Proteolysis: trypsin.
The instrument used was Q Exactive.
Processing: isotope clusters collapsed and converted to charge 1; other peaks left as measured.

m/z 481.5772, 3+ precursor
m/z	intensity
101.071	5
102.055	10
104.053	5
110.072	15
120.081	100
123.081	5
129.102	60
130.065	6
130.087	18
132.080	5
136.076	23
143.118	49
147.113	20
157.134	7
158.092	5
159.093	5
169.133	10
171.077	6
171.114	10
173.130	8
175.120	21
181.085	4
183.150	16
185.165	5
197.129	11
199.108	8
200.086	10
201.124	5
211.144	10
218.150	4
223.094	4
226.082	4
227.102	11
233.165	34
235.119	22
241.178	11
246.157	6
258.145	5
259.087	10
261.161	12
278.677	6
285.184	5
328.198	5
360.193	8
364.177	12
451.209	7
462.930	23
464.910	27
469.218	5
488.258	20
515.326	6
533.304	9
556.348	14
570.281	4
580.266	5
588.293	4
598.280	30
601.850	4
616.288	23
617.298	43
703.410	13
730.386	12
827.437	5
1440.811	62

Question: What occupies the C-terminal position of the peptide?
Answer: It is arginine (R).

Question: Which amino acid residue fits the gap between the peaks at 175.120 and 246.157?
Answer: The gap is 71.037, which matches alanine (A), residue mass 71.037.

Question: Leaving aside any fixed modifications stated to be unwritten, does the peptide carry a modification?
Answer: The answer is no.

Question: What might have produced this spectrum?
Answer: HPFSFPLENQAR
Match probability: 99%

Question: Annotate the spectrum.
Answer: immonium F = 120.08 | y5 = 617.30 | b5-18 = 598.28 | b5 = 616.29 | b2 = 235.12 | y1 = 175.12 | y4 = 488.26 | immonium H = 110.07 | y6 = 730.39 | b3-18 = 364.18 | immonium E = 102.06 | b4-18 = 451.21 | y2 = 246.16 | y7 = 827.44 | b4 = 469.22 | immonium Q = 101.07 | y1-17 = 158.09 | a5 = 588.29

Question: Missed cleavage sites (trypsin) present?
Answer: The peptide contains none.